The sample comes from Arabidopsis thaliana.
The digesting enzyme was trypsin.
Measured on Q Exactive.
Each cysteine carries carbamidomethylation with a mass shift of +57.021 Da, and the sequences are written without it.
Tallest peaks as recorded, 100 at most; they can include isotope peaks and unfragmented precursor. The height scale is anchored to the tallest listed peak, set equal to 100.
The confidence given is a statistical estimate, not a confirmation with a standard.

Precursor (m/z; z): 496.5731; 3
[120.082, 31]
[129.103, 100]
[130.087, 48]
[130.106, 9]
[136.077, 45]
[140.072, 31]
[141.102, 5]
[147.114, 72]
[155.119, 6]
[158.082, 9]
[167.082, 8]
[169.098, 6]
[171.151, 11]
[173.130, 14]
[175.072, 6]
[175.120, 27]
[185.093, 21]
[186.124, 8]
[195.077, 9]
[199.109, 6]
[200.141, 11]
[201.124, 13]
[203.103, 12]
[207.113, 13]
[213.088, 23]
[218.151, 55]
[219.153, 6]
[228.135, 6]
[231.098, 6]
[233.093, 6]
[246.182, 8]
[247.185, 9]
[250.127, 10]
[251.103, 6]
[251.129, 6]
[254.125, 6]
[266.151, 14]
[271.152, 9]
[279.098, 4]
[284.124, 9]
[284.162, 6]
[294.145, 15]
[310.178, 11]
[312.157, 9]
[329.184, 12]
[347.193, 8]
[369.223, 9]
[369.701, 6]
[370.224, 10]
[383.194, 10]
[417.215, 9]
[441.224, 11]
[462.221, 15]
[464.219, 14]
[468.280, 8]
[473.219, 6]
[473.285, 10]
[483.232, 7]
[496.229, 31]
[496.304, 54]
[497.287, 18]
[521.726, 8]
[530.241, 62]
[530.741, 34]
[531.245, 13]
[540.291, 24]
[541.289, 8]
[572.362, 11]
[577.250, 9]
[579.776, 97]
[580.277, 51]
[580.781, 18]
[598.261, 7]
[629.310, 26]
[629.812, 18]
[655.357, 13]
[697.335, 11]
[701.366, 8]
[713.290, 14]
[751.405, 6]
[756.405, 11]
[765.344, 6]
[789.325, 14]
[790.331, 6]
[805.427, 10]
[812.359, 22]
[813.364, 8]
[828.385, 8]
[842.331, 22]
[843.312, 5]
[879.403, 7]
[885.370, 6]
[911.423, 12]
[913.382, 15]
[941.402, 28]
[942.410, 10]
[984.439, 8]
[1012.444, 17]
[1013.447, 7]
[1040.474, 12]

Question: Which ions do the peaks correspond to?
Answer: 147.11 [y1+] | 218.15 [y2+] | 347.19 [y3+] | 462.22 [y4+] | 577.25 [y5+] | 789.33 [y7+] | 473.22 [y8++] | 530.24 [y9++] | 579.78 [y10++] | 629.31 [y11++] | 231.10 [b2+] | 129.10 [y1-H2O+] | 130.09 [y1-NH3+] | 200.14 [y2-H2O+] | 201.12 [y2-NH3+] | 329.18 [y3-H2O+] | 464.22 [y8-H2O++] | 521.73 [y9-NH3++] | 213.09 [b2-H2O+] | 312.16 [b3-H2O+] | 203.10 [a2+] | 370.22 [internal-VNR] | 483.23 [internal-NRPD] | 130.11 [y1-H2O+ 13C] | 219.15 [y2+ 13C] | 530.74 [y9++ 13C] | 531.25 [y9++ 13C2] | 580.28 [y10++ 13C] | 580.78 [y10++ 13C2] | 629.81 [y11++ 13C] | 790.33 [y7+ 13C]

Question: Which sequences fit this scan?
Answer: ETVVNRPDDDEAK [99%]

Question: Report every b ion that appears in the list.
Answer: b2.

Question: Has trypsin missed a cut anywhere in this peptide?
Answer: No missed sites.